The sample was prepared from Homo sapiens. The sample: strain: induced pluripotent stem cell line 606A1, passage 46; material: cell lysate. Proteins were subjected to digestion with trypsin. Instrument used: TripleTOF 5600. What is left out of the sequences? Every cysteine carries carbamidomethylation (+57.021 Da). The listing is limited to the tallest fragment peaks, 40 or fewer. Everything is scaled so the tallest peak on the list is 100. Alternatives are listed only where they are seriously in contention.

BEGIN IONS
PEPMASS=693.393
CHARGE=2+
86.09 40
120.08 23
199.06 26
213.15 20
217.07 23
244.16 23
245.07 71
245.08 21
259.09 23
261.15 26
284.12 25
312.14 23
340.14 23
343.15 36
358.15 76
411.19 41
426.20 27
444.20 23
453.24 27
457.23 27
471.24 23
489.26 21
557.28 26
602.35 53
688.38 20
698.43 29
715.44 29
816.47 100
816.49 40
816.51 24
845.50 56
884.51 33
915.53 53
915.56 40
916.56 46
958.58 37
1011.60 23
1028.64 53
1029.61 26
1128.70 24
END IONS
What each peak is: 453.24 is b4-H2O | 471.24 is b4 | 602.35 is y5 | 715.44 is y6 | 816.49 is y7 | 915.56 is y8 | 916.56 is y8 M+1 | 1011.60 is y9-NH3 | 1028.64 is y9
Best match: EDILVTLNDLIK
Reliability: fairly high
Could also be: nothing close
Modifications: none
Chemical formula: C62H108N14O21
Theoretical neutral mass: 1384.7813 Da
Share of listed intensity explained: 24%
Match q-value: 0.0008
Source protein: Cytoskeleton-associated protein 2 (CKAP2, Q8WWK9)
Stretches of unproven order: E1-I3, N8-K12